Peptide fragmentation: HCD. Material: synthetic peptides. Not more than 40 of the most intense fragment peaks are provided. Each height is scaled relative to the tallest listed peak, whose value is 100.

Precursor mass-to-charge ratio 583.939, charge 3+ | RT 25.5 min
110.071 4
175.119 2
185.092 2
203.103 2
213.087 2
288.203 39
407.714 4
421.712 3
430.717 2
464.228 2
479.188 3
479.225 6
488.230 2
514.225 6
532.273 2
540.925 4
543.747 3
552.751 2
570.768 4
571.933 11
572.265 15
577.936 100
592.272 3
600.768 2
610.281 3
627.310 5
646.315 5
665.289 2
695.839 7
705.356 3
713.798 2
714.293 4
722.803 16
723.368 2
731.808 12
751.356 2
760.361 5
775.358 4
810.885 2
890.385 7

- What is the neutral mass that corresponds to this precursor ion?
  1748.795 Da, calculated as (m/z − 1.00728) × 3.

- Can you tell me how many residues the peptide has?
  Length: 14 residues.

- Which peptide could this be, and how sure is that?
  * ETEHLLHDENEDLR (99%)

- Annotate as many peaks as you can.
  y1: 175.12
y2: 288.20
y4: 532.27
y5: 646.32
y6: 775.36
y7: 890.39
y8^2: 514.23
y9^2: 570.77
y10^2: 627.31
y11^2: 695.84
y11^3: 464.23
y12^2: 760.36
y13^2: 810.89
y13^3: 540.93
b5: 610.28
b6: 723.37
b7^2: 430.72
b8^2: 488.23
b9^2: 552.75
b12^2: 731.81
y12-18^2: 751.36
b2-18: 213.09
b4-18: 479.19
b5-18: 592.27
b6-18: 705.36
b7-18^2: 421.71
b8-18^2: 479.23
b9-18^2: 543.75
b10-18^2: 600.77
b11-18^2: 665.29
b12-18^2: 722.80
a2: 203.10
parent-18^3: 577.94
H immonium: 110.07